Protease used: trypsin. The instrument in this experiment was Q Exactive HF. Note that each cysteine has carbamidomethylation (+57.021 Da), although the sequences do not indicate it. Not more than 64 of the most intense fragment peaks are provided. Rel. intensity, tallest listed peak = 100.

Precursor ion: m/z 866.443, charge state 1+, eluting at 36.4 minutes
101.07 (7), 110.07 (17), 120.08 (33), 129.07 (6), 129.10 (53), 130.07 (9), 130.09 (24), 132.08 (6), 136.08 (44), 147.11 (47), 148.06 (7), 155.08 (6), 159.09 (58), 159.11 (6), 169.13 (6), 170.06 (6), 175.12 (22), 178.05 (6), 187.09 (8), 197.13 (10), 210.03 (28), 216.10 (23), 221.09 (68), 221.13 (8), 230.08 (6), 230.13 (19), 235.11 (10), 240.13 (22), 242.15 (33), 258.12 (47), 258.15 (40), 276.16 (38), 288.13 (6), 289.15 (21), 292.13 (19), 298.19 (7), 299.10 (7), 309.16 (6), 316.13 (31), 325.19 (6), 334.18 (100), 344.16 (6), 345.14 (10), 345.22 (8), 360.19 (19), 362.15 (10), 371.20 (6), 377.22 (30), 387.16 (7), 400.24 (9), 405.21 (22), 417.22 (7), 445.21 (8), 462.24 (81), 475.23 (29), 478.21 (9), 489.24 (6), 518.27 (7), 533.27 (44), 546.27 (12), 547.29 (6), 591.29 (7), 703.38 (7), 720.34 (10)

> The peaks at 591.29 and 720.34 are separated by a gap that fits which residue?
The gap is 129.05, which matches glutamate (E), residue mass 129.04.

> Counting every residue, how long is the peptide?
A total of 7 residues.

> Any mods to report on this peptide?
No modification to report.

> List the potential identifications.
YGLAWEK
Reliability: secure

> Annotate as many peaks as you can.
334.18  b3+
462.24  y3+
221.09  b2+
159.09  imm(W)
129.10  y1-H2O+
147.11  y1+
533.27  y4+
136.08  imm(Y)
276.16  y2+
242.15  internal-GLA
316.13  internal-WE
377.22  a4+
405.21  b4+
720.34  b6+
703.38  y6+
387.16  internal-AWE
591.29  b5+
288.13  internal-WE-CO